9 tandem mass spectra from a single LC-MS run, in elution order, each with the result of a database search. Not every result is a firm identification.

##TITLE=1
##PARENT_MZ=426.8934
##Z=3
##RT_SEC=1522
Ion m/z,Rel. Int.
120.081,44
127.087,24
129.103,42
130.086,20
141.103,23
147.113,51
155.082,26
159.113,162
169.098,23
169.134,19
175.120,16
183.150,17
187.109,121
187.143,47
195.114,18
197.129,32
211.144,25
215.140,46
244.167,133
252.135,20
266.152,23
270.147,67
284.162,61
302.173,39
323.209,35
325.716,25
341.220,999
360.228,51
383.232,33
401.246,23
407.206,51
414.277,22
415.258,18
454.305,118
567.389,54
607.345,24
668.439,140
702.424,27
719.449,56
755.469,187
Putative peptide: RSYPPEFINR 0.60
Ion assignments:
  175.12 y1
  407.21 b3
  120.08 immonium F

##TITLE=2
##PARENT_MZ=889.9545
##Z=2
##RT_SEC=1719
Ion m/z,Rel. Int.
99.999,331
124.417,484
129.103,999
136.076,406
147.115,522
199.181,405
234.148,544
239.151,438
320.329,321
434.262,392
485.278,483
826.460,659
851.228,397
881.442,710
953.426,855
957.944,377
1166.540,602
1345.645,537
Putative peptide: KQLDKNVSDAMDSLSK 0.90
Modifications: none; Precursor error: +3.6 ppm; Intensity explained: 64%; Cleavages seen: 6 of 15; Species: Saccharomyces cerevisiae
Ion assignments:
  147.12 y1
  234.15 y2
  434.26 y4
  953.43 y9
  1166.54 y11
  485.28 b4
  1345.65 b12
  129.10 y1-H2O
  239.15 b2-H2O
  881.44 prec-NH3^2

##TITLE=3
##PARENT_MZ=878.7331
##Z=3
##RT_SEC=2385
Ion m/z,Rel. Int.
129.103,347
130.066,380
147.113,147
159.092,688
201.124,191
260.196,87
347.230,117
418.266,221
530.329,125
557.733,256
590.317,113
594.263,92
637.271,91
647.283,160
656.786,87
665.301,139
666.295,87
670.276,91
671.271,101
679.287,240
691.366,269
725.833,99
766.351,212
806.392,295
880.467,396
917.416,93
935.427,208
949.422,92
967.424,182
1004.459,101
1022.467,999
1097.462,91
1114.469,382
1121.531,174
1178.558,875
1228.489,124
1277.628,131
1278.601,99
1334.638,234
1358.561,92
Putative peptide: DINNHATSNM(ox)WGVGVSEDTGDASIK 0.99
Modifications: oxidation on M10; Precursor error: +4.2 ppm; Intensity explained: 80%; Cleavages seen: 18 of 24; Species: Saccharomyces cerevisiae
Ion assignments:
  147.11 y1
  260.20 y2
  347.23 y3
  418.27 y4
  590.32 y6
  691.37 y7
  806.39 y8
  935.43 y9
  1022.47 y10
  1121.53 y11
  1178.56 y12
  1277.63 y13
  1334.64 y14
  594.26 b5
  665.30 b6
  766.35 b7
  967.42 b9
  1114.47 b10
  557.73 b10^2
  679.29 b12^2
  129.10 y1-H2O
  917.42 y9-H2O
  1004.46 y10-H2O
  647.28 b6-H2O
  949.42 b9-H2O
  670.28 b12-H2O^2
  201.12 a2
  159.09 immonium W

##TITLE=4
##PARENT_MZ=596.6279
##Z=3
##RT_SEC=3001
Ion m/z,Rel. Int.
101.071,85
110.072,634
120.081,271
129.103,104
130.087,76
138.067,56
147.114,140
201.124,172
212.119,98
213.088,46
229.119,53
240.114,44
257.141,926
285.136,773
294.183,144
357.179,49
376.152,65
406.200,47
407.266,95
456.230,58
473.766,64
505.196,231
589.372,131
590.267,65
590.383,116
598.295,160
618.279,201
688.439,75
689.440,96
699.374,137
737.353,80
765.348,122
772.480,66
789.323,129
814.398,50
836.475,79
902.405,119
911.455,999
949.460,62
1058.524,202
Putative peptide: KFAMDHFPDYELFK 0.90
Modifications: none; Precursor error: +12.8 ppm; Intensity explained: 77%; Cleavages seen: 8 of 13; Species: Saccharomyces cerevisiae
Ion assignments:
  147.11 y1
  294.18 y2
  407.27 y3
  699.37 y5
  814.40 y6
  911.46 y7
  456.23 y7^2
  1058.52 y8
  598.30 y9^2
  129.10 y1-H2O
  130.09 y1-NH3
  213.09 internal PD
  257.14 internal HF-CO
  285.14 internal HF
  376.15 internal PDY
  406.20 internal YEL
  505.20 internal PDYE
  618.28 internal PDYEL
  765.35 internal PDYELF
  110.07 immonium H
  120.08 immonium F

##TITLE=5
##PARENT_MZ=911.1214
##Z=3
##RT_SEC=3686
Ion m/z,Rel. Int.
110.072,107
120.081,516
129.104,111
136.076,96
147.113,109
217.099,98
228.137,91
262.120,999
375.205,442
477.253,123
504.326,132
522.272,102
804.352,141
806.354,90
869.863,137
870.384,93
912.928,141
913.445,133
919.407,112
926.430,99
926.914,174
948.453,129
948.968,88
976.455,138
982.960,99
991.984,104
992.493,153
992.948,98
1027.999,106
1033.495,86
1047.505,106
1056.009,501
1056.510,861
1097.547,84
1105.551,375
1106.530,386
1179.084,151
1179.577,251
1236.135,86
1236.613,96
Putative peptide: FNLFVGASAGPEENRWAEHDMIIK 0.90
Modifications: none; Precursor error: +7.3 ppm; Intensity explained: 69%; Cleavages seen: 9 of 23; Species: Saccharomyces cerevisiae
Ion assignments:
  147.11 y1
  504.33 y4
  912.93 y15^2
  948.45 y16^2
  991.98 y17^2
  1056.01 y19^2
  1105.55 y20^2
  1179.08 y21^2
  262.12 b2
  375.21 b3
  522.27 b4
  129.10 y1-H2O
  982.96 y17-H2O^2
  1047.51 y19-NH3^2
  228.14 internal NL
  110.07 immonium H
  120.08 immonium F
  992.49 y17^2 isotope
  1056.51 y19^2 isotope
  1179.58 y21^2 isotope

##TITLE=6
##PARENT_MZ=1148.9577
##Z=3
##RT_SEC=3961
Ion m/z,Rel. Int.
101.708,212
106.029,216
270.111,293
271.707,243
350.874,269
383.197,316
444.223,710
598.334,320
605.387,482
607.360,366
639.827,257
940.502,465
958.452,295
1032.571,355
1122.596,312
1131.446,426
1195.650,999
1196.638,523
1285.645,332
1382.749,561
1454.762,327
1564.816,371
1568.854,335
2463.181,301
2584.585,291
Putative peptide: ILQHISTM(ox)ISLEPGDIILTGTPAGVGELKPGDR 0.60
Ion assignments:
  444.22 y4
  1195.65 y12
  598.33 y12^2
  1454.76 y15
  1196.64 y24^2
  605.39 b5
  940.50 b8
  1382.75 b12
  1122.60 b10-H2O
  270.11 internal PGD
  383.20 internal PGDI

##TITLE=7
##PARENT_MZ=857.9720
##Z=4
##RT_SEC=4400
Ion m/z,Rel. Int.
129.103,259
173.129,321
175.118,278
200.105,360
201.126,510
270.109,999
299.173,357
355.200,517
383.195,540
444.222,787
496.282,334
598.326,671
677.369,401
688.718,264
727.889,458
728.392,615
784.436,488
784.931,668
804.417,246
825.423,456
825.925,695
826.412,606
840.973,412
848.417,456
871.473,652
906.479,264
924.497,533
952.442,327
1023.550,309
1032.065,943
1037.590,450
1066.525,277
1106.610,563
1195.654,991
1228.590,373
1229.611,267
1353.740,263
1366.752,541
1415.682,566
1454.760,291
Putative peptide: ILQHISTMISLEPGDIILTGTPAGVGELKPGDR 0.90
Modifications: none; Precursor error: +5.9 ppm; Intensity explained: 69%; Cleavages seen: 11 of 32; Species: Saccharomyces cerevisiae
Ion assignments:
  175.12 y1
  444.22 y4
  871.47 y8
  1195.65 y12
  598.33 y12^2
  1353.74 y14
  677.37 y14^2
  1454.76 y15
  727.89 y15^2
  784.44 y16^2
  840.97 y17^2
  1032.07 y21^2
  924.50 b8
  1037.59 b9
  1366.75 b12
  1023.55 y21-NH3^2
  906.48 b8-H2O
  1106.61 b10-H2O
  173.13 internal IS-CO
  201.13 internal IS
  270.11 internal PGD
  383.20 internal PGDI
  496.28 internal PGDII
  728.39 y15^2 isotope
  784.93 y16^2 isotope

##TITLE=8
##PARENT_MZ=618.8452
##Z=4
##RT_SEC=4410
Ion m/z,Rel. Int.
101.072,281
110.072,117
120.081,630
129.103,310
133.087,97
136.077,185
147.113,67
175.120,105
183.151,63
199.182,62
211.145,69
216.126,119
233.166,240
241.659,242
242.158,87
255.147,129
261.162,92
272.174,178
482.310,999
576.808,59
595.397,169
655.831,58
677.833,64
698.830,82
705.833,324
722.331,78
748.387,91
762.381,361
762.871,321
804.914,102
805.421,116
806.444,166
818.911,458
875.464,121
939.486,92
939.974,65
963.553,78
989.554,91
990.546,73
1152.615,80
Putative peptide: KISDINDDDSIHGLLIQLPLPR 0.90
Modifications: none; Precursor error: +5.4 ppm; Intensity explained: 52%; Cleavages seen: 8 of 21; Species: Saccharomyces cerevisiae
Ion assignments:
  175.12 y1
  272.17 y2
  482.31 y4
  241.66 y4^2
  595.40 y5
  705.83 b13^2
  762.38 b14^2
  818.91 b15^2
  875.46 b16^2
  939.49 b17^2
  255.15 y2-NH3
  183.15 internal LP-CO
  211.15 internal LP
  101.07 immonium Q
  110.07 immonium H

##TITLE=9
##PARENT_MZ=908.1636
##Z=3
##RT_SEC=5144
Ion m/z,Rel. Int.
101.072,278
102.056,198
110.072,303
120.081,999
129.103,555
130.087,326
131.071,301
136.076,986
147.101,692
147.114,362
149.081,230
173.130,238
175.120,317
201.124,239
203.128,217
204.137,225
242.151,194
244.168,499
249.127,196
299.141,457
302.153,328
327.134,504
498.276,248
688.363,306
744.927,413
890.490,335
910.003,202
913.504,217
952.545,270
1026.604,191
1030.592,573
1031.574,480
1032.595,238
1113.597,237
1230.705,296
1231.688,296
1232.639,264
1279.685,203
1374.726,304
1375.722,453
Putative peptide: VPDLSLVDLPGYIQVEAADQPIELK 0.45
Ion assignments:
  147.11 y1
  913.50 y8
  1113.60 y10
  952.55 b9
  129.10 y1-H2O
  130.09 y1-NH3
  1031.57 b10-H2O
  101.07 immonium Q
  102.06 immonium E
  136.08 immonium Y

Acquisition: Derived from Saccharomyces cerevisiae. Conditions of this sample: material: mitochondria; genotype: fmp40 deletion; method: Orbitrap Exploris 480, DDA positive mode. Protein digestion was performed with trypsin. Fragmentation mode: HCD.